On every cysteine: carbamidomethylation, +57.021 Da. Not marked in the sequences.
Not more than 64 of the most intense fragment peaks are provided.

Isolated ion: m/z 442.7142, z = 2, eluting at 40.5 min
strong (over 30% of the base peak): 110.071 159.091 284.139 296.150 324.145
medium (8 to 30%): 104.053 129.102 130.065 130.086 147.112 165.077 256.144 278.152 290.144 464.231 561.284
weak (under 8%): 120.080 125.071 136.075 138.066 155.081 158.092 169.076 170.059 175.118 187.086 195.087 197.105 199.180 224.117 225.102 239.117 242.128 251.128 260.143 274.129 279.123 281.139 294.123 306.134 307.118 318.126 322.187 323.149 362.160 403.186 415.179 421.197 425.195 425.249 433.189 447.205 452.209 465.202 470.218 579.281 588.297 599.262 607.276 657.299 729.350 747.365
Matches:
1. HWPWMK: 98%
Modified residues: none
Chemical formula: C44H57N11O7S
Theoretical neutral mass: 883.4163 Da
Precursor mass error: -2.8 ppm
Bonds covered: 5 of 5
Order taken from the database: none
What each peak is: 104.053 = imm M, 110.071 = imm H, 129.102 = y1-H2O, 130.086 = y1-NH3, 147.112 = y1, 159.091 = imm W, 256.144 = internal WP-CO, 260.143 = y2-H2O, 278.152 = y2, 284.139 = internal WP, 296.150 = a2, 306.134 = b2-H2O, 318.126 = internal WM, 324.145 = b2, 403.186 = b3-H2O, 415.179 = internal PWM, 421.197 = b3, 447.205 = y3-NH3, 464.231 = y3, 470.218 = internal WPW, 561.284 = y4, 579.281 = a4, 607.276 = b4, 747.365 = y5

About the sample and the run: Species: Homo sapiens. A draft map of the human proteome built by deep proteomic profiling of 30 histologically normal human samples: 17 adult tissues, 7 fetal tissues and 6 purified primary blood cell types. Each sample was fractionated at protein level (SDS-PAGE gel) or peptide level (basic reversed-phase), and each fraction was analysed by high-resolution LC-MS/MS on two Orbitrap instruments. Sample details: clinical group: histologically normal; time: adult; material: esophagus; extract: SDS-PAGE gel protein fractionation; method: gel fractionation, LTQ Orbitrap Velos; fraction: 23. Peptides were produced with trypsin as the protease. The fragments were produced by HCD.